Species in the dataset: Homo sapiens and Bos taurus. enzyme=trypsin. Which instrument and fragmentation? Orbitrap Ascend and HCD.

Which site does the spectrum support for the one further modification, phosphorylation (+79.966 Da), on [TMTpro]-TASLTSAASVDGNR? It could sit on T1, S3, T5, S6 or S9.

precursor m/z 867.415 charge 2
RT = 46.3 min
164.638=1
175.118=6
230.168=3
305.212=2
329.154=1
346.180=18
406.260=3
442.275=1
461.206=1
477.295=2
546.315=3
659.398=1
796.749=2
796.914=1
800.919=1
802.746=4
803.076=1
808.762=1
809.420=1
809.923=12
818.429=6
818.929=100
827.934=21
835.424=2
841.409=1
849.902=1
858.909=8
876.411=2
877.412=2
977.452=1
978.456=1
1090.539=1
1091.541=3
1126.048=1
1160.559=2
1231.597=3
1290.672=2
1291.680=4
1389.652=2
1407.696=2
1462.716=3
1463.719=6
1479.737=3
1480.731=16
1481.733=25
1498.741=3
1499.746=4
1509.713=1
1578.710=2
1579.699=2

The residue carrying it is S3: [TMTpro]-TAS[Phospho]LTSAASVDGNR. Modification at S3 explains b1 at 406.260 and b2 at 477.295; modification at T1 does not. The fragment evidence, y10 at 977.452 and y11 at 1090.539, agrees with S3 but not with T5. Ion evidence (y9 at 876.411, y10 at 977.452 and y11 at 1090.539) fits S3, not S6.

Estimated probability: 99%
What each peak is:
y1 175.118
tag ion 305.212
y3-NH3 329.154
y3 346.180
b1 406.260
y4 461.206
b2 477.295
b3-H3PO4 546.315
b4-H3PO4 659.398
p-H3PO4++ 818.429
p-NH3++ 858.909
y9 876.411
y9 isotope 877.412
y10 977.452
y10 isotope 978.456
y11 1090.539
b11-H3PO4 1290.672